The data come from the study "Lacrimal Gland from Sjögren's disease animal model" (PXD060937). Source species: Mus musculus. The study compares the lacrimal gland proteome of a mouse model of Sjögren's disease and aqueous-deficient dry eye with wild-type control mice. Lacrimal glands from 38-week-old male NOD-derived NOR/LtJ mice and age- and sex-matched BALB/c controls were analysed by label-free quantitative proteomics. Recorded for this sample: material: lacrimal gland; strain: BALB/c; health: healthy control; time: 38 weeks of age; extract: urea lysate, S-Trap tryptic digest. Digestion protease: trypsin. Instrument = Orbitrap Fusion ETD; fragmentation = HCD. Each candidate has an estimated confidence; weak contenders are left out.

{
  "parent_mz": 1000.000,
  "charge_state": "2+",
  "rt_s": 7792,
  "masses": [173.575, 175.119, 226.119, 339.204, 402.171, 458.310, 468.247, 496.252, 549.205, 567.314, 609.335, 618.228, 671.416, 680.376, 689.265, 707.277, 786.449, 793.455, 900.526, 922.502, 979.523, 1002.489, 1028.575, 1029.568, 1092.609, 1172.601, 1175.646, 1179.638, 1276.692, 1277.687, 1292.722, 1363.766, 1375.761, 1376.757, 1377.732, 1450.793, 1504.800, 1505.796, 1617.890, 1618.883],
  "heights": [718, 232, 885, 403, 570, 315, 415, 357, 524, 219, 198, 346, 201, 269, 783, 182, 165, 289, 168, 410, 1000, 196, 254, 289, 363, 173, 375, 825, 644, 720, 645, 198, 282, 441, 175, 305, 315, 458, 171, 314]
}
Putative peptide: (+42.01)-MDLM(+15.99)SALSLGELALSFSR, secure, 99%
Modifications: acetylation on the N-terminus and oxidation on M4; Chemical formula: C86H143N21O29S2; Matched intensity: 47%; Species: Mus musculus; Precursor neutral mass: 1997.985 Da
Peak labels: y1 175.119, b3 402.171, y4 496.252, b4 549.205, y5 609.335, b5-H2O 618.228, y6 680.376, b6-H2O 689.265, b6 707.277, y7 793.455, y8 922.502, y9 979.523, y10 1092.609, y11 1179.638, y12 1292.722, y13 1363.766, y14 1450.793
Further peaks fit a co-eluting peptide: GVPQIEVTFEIDVNGILR/2 at m/z 1000.04, with y4 458.310, y7 786.449, y9 1028.575, y10 1175.646, y11 1276.692, y12 1375.761, y13 1504.800, y14 1617.890